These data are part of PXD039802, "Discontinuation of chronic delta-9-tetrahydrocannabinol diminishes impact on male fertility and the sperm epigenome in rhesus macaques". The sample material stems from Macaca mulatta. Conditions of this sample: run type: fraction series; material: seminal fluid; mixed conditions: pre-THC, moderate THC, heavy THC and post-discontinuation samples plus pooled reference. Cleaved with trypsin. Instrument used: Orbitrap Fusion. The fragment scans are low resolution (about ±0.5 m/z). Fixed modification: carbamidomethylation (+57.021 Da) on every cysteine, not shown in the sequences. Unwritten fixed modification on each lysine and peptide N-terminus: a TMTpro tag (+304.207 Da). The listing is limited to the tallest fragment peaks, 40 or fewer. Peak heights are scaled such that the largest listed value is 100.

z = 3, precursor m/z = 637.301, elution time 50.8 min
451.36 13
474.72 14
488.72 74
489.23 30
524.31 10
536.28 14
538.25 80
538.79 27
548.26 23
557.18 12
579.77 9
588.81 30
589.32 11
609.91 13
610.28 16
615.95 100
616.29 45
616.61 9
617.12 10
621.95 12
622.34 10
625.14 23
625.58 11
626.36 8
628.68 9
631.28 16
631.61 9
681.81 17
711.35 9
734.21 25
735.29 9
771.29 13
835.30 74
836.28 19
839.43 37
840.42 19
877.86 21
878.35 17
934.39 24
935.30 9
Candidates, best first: {"SGVYQHVTGEMM(ox)GGH": 0.50, "SGVYQHVTGEM(ox)MGGH": 0.50}
Measured neutral mass: 1908.881 Da
Identified fragments (best match): b6++ at 488.72, y10++ at 536.28, b7++ at 538.25, y5 or b3 at 548.26, b8++ at 588.81, p-H2O+++ at 631.61, y12++ or b10++ at 681.81, b4 at 711.35, y7 at 734.21, y7 isotope at 735.29, y8 at 835.30, y8 isotope at 836.28, b5 at 839.43, b5 isotope at 840.42, b14++ at 877.86, y9 at 934.39, y9 isotope at 935.30